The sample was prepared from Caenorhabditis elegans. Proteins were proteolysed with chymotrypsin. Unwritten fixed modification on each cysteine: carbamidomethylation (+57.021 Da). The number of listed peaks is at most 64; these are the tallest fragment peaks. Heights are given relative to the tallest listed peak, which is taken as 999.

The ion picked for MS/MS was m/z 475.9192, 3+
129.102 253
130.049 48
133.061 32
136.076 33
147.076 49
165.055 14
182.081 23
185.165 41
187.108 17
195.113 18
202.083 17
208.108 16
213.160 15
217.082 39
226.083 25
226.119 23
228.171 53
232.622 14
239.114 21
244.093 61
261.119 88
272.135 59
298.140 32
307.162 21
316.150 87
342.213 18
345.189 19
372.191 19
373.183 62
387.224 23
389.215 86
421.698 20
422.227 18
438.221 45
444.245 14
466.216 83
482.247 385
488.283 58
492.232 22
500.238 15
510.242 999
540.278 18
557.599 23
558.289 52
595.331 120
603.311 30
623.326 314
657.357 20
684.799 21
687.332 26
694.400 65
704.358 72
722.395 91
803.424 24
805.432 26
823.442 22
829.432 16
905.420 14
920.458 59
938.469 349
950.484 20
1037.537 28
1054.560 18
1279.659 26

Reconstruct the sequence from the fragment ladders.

The precursor is at m/z 475.9192, its charge is 3+, and its neutral mass is 1424.736 Da.

With water plus a proton (19.018) as the starting point, the y ladder from the C-terminus reads:
y1 147.076: +128.058 = Q
y2 261.119: +114.043 = N
y3 389.215: +128.096 = K
y4 488.283: +99.068 = V
y5 603.311: +115.028 = D
y6 704.358: +101.047 = T
y7 803.424: +99.066 = V
The gap from the last y ion to the whole peptide (MH+) is 622.32, which corresponds to a gap, not read here

b series, N-terminal end first, starting from the mass of a proton (1.007):
b2 272.135: +271.128 = a gap (could be D + R, in either order)
b3 373.183: +101.048 = T
b4 510.242: +137.059 = H
b5 623.326: +113.084 = L/I
b6 722.395: +99.069 = V
b7 823.442: +101.047 = T
b8 938.469: +115.027 = D
b9 1037.537: +99.068 = V
What is left from the last b ion to MH+ less water: 370.20 = a gap, not read here

Partial sequence: {271.128}THLVTDVKNQ. Mass does not tell L from I, so L stands for either.

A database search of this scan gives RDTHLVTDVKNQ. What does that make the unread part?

Gap 271.128 -> RD (271.128)
Peptide mass: 1424.737 Da (calculated).

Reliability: 0.99
Annotated peaks:
510.24 → b(4)
482.25 → a(4)
938.47 → b(8)
623.33 → b(5)
595.33 → a(5)
722.40 → b(6)
261.12 → y(2)
316.15 → int(VTD)
389.22 → y(3)
704.36 → y(6)
694.40 → a(6)
373.18 → b(3)
244.09 → y(2)-NH3
920.46 → b(8)-H2O
272.14 → b(2)
488.28 → y(4)
228.17 → int(VK)
147.08 → y(1)
130.05 → y(1)-NH3
185.17 → int(LV-CO)
217.08 → int(DT)
298.14 → int(VTD-H2O)
603.31 → y(5)
1037.54 → b(9)
687.33 → y(6)-NH3
805.43 → b(7)-H2O
803.42 → y(7)
492.23 → b(4)-H2O
823.44 → b(7)
239.11 → int(TH)
345.19 → a(3)
372.19 → y(3)-NH3
342.21 → int(VKN)
195.11 → y(3)++
213.16 → int(LV)
444.25 → int(TDVK)